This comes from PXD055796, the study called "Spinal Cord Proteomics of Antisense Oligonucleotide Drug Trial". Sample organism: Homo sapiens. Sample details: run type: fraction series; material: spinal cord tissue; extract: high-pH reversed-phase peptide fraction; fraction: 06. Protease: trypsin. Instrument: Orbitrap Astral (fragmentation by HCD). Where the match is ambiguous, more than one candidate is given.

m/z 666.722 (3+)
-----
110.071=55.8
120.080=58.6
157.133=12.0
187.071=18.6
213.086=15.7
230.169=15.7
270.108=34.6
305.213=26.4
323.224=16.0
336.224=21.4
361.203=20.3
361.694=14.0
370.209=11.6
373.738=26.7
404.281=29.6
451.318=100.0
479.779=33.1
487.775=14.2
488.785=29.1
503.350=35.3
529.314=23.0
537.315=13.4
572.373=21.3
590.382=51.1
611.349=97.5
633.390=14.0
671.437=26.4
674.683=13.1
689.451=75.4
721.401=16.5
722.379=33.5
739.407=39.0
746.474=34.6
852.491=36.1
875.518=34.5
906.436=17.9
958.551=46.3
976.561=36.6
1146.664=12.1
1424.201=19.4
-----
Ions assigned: 451.32 y1 +K[+304.2071], 611.35 y2 +C[+57.0215], 739.41 y3 +Q, 370.21 y3(2+), 852.49 y4 +L, 404.28 b1 +[+304.2071]-V, 503.35 b2 +V, 590.38 b3 +S, 689.45 b4 +V, 746.47 b5 +G, 875.52 b6 +E, 976.56 b7 +T, 1146.66 b9 +VA, 721.40 y3-H2O, 722.38 y3-NH3, 361.69 y3-NH3(2+), 572.37 b3-H2O, 671.44 b4-H2O, 958.55 b7-H2O, 187.07 int GE, 305.21 cleaved tag
Putative peptide: [+304.2071]-VVSVGETVALQC[+57.0215]K[+304.2071] [0.99]
PTMs: a TMTpro tag on the N-terminus, carbamidomethylation on C12 and a TMTpro tag on K13; Chemical formula: C75[13C]14H154N18[15N]4O26S; Calculated mass: 1997.1476 Da; Backbone bonds with an ion: 11 of 12; Protein: Leucine-rich repeats and immunoglobulin-like domains protein 1 (LRIG1, Q96JA1); Location: 703-715; Organism: Homo sapiens; Measured neutral mass: 1997.144 Da; Residues the ladder does not order: V8-A9